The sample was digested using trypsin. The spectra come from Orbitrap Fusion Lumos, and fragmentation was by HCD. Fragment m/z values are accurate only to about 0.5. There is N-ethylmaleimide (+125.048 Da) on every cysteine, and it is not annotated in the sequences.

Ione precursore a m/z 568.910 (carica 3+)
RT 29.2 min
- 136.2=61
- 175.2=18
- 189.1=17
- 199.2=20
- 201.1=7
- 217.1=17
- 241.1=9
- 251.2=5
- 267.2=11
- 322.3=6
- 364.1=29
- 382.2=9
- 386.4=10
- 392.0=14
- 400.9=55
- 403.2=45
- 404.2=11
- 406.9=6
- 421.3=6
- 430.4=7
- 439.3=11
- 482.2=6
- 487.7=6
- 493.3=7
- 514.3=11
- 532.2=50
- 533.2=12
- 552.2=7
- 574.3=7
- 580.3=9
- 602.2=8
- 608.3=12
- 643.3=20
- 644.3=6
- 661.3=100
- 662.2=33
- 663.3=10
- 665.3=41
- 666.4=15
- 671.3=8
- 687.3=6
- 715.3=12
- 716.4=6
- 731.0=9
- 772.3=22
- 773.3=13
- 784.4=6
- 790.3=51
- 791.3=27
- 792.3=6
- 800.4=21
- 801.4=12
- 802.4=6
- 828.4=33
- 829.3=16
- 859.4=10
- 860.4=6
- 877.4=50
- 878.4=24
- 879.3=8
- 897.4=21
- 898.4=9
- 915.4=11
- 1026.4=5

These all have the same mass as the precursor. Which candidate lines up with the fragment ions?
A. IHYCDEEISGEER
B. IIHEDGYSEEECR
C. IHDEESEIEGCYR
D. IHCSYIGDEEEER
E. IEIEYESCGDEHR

B
Matching b and y ions: 5 for A, 14 for B, 2 for C, 5 for D and 2 for E.

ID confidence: high, 99%
Assigned peaks: 661.3 y4; 136.2 Imm-Y; 790.3 y5; 877.4 y6; 532.2 y3; 403.2 y2; 665.3 b6; 662.2 y4 iso1; 828.4 b7; 791.3 y5 iso1; 878.4 y6 iso1; 772.3 y5-H2O; 897.4 b8-H2O; 199.2 a2; 175.2 y1; 829.3 b7 iso1; 666.4 b6 iso1; 608.3 b5; 533.2 y3 iso1; 404.2 y2 iso1; 915.4 b8; 439.3 y6++; 859.4 y6-H2O; 731.0 y11-H2O++; 898.4 b8-H2O iso1; 671.3 y10++; 493.3 b4; 860.4 y6-H2O iso1; 1026.4 b9-H2O